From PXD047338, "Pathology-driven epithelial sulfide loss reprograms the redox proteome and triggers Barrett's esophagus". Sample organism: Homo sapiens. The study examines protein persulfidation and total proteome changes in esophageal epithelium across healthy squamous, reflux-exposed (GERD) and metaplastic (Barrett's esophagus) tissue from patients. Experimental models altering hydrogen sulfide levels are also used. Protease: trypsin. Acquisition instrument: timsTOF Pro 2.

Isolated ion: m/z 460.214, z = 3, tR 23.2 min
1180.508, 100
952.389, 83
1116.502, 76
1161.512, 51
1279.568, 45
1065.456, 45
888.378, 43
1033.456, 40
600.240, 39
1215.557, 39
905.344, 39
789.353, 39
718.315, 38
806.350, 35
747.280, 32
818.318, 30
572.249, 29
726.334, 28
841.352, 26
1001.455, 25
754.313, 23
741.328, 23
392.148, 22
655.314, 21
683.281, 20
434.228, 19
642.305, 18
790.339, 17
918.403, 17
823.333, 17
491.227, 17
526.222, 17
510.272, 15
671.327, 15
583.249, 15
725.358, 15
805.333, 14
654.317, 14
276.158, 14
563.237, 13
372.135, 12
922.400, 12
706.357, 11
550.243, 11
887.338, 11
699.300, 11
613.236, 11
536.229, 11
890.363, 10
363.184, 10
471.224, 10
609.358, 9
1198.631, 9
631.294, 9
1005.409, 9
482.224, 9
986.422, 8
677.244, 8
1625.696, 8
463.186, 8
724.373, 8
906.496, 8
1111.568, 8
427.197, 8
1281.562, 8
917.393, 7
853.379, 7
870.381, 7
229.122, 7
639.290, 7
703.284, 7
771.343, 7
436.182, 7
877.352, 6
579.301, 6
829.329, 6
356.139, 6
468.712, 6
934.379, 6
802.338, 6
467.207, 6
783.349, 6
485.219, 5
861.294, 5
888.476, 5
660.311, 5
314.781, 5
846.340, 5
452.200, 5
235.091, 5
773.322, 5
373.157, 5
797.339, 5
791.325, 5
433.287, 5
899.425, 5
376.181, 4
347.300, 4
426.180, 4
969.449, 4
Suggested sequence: VVDLM(diox)AHM(ox)ASKE (85%)
PTMs: dioxidation on M5 and oxidation on M8
Chemical formula: C56H95N15O21S2
Monoisotopic mass: 1377.6268 Da
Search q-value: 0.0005
Protein match: Glyceraldehyde-3-phosphate dehydrogenase (GAPDH, P04406)
Location: 324-335
Measured neutral mass: 1377.620 Da
Residues the ladder does not order: H7-M8, K11-E12
Fragment matches:
  1180.508 y10
  952.389 y8
  1116.502 y10-CH4SO
  1279.568 y11
  1065.456 y9
  789.353 y7
  718.315 y6
  392.148 internal DLM(diox)
  434.228 y4
  725.358 y7-CH4SO
  654.317 y6-CH4SO
  276.158 y2
  372.135 internal M(diox)AH
  363.184 y3
  463.186 internal DLM(diox)A
  427.197 y11+++
  771.343 y7-H2O
  356.139 internal AHM(ox)
  934.379 y8-H2O
  485.219 internal LM(diox)AH